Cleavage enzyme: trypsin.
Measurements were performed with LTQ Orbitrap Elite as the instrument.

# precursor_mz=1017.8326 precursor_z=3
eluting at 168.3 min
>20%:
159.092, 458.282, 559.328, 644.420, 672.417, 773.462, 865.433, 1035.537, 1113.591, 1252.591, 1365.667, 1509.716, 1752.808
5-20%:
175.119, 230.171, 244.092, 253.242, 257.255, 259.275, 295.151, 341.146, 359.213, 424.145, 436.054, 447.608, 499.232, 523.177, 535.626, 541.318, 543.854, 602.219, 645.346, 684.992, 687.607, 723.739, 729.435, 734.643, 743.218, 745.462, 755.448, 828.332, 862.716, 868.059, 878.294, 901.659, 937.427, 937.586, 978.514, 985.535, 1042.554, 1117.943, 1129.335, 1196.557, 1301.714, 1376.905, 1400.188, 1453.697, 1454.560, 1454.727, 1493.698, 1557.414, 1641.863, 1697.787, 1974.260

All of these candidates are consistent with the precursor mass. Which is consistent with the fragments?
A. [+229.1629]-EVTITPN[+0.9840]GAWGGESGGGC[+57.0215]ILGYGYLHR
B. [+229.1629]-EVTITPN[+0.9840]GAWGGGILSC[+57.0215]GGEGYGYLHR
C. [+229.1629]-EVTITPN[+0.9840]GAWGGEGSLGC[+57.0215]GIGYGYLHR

(C)
Matches among the b and y ions: 15 for A, 12 for B and 17 for C.

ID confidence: 95%
Explained peaks:
159.092,W immonium
175.119,y1
230.171,cleaved tag
244.092,N[+0.9840]GA internal
295.151,y2-NH3
341.146,PN[+0.9840]GA internal
359.213,b1
458.282,b2
541.318,b3-H2O
559.328,b3
644.420,a4
645.346,y5
672.417,b4
745.462,a5
755.448,b5-H2O
773.462,b5
865.433,y7
978.514,y8
985.535,b7
1035.537,y9
1042.554,b8
1113.591,b9
1252.591,y11
1365.667,y12
1509.716,y14
1752.808,y17